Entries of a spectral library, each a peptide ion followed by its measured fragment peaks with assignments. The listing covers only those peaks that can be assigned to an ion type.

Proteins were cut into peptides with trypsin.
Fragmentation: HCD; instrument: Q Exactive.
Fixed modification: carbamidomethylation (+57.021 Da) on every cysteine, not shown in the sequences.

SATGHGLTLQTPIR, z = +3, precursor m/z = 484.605
101.07 26 immonium Q
110.07 19 immonium H
131.08 85 a2
159.08 37 b2
175.12 46 y1
183.15 11 PI-CO internal
193.13 34 y3++
195.09 9 GH internal
211.14 10 PI internal
242.15 8 LQ internal
288.20 12 y2
296.13 9 TGH internal
298.68 12 y5-H2O++
368.23 11 y3-NH3
385.26 94 y3
454.20 10 b5
486.30 100 y4
511.23 13 b6
568.34 14 y10++
596.35 31 y5-H2O
597.34 32 y5-NH3
614.36 90 y5
624.31 25 b7
638.36 17 y12-H2O++
647.37 21 y12++
707.35 60 b8-H2O
725.36 50 b8
820.43 18 b9-H2O
838.45 18 b9
Confidence in the match: 99%

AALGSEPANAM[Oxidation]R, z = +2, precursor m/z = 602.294
86.10 88 immonium L/I
115.09 9 a2
143.08 18 b2
143.12 4 LG-CO internal
171.11 5 LG internal
175.12 14 y1
185.13 7 AL internal
199.07 5 SE-H2O internal
217.08 5 SE internal
242.15 15 ALG internal
256.09 6 GSE-H2O internal
256.17 14 b3
258.15 6 LGS internal
274.10 5 GSE internal
285.19 5 a4
313.19 8 b4
338.17 17 y6++
382.21 4 b5-H2O
387.19 7 LGSE internal
393.19 5 y3
507.24 5 y4
511.25 8 b6-H2O
522.25 6 y10-H2O++
531.26 13 y10++
593.29 6 parent-H2O++
593.79 8 parent-H2O++ iso1
611.33 38 y6-CH4SO
675.32 100 y6
740.37 6 y7-CH4SO
804.37 13 y7
827.40 9 y8-CH4SO
884.42 21 y9-CH4SO
891.40 16 y8
948.42 44 y9
Confidence in the match: 99%

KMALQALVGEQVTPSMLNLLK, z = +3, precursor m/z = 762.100
159.08 5 GE-CO internal
187.07 18 GE internal
200.14 3 QV-CO internal
201.12 5 VT internal
228.13 3 QV internal
240.10 4 EQ-H2O internal
258.11 5 EQ internal
260.20 4 y2
286.14 4 VGE internal
313.19 3 ALQ internal
315.13 12 GEQ internal
331.18 4 b3
414.20 8 VGEQ internal
428.26 3 b8++
444.27 6 b4
458.27 31 y8++
487.33 6 y4
508.79 13 y9++
521.29 7 b10++
572.32 6 b5
585.32 9 b11++
600.41 5 y5
613.35 3 y11-H2O++
634.85 5 b12++
643.36 11 b6
656.34 7 PSMLNL internal
685.38 11 b13++
731.45 6 y6
756.09 4 parent-H2O+++
756.44 28 b7
818.48 12 y7
855.51 35 b8
912.53 12 b9
915.53 100 y8
1016.58 51 y9
1041.58 17 b10
1115.65 16 y10
1169.63 25 b11
1243.71 3 y11
1268.70 7 b12
1369.75 5 b13
Confidence in the match: 99%

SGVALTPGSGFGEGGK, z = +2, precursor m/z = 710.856
129.10 6 y1-H2O
185.13 4 AL internal
199.11 4 TP internal
204.13 4 y2
215.14 5 LT internal
226.12 4 b3-H2O
228.13 3 GVA internal
244.13 26 b3
261.16 4 y3
286.18 4 ALT internal
287.17 4 a4
297.15 4 b4-H2O
312.19 4 LTP internal
315.17 24 b4
383.23 5 ALTP internal
400.26 11 a5
410.24 4 b5-H2O
428.25 12 b5
446.71 10 y10++
497.23 6 y11++
501.31 6 a6
511.29 12 b6-H2O
529.30 11 b6
580.29 4 y13-H2O++
651.31 4 y7
701.85 8 parent-H2O++
738.34 4 y8
795.36 9 y9
874.41 5 y10-H2O
892.42 100 y10
993.46 42 y11
1106.55 10 y12
1177.58 9 y13
Confidence in the match: 99%

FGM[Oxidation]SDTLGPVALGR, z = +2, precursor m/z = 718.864
120.08 10 immonium F
175.12 6 y1
177.10 2 a2
205.07 5 GM[Oxidation] internal
205.10 8 b2
232.14 25 y2
235.08 4 M[Oxidation]S internal
288.13 4 b3-CH4SO
292.10 2 GM[Oxidation]S internal
345.22 15 y3
350.10 3 M[Oxidation]SD internal
352.13 17 b3
407.12 6 GM[Oxidation]SD internal
416.26 19 y4
421.15 3 b4-H2O
439.17 3 b4
536.18 5 b5-H2O
554.19 9 b5
607.81 2 y12-H2O++
612.38 33 y6
637.23 5 b6-H2O
655.24 5 b6
669.40 100 y7
704.32 5 b7-CH4SO
709.86 6 parent-H2O++
740.33 3 a7
750.31 5 b7-H2O
768.32 5 b7
782.49 35 y8
807.34 2 b8-H2O
825.35 3 b8
883.54 33 y9
998.56 18 y10
1067.58 5 y11-H2O
1068.57 3 y11-NH3
1085.59 33 y11
1289.64 2 y13
Confidence in the match: 99%

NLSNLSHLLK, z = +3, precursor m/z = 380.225
84.08 22 immonium K-NH3
86.10 100 immonium L/I
87.06 31 a1
110.07 14 immonium H
129.10 28 y1-H2O
130.09 20 y1-NH3
147.11 35 y1
183.11 28 LS-H2O internal
200.14 100 a2
201.12 4 LS internal
202.08 37 SN internal
228.13 18 b2
251.15 6 HL internal
255.67 8 y4++
260.20 23 y2
299.19 21 y5++
315.17 5 b3
338.18 13 LSH internal
355.73 10 y6++
373.28 12 y3
404.24 7 y7-NH3++
412.75 15 y7++
447.76 14 y8-NH3++
451.27 10 LSHL internal
456.27 30 y8++
510.34 11 y4
597.37 34 y5
710.46 23 y6
911.53 4 y8
Confidence in the match: 99%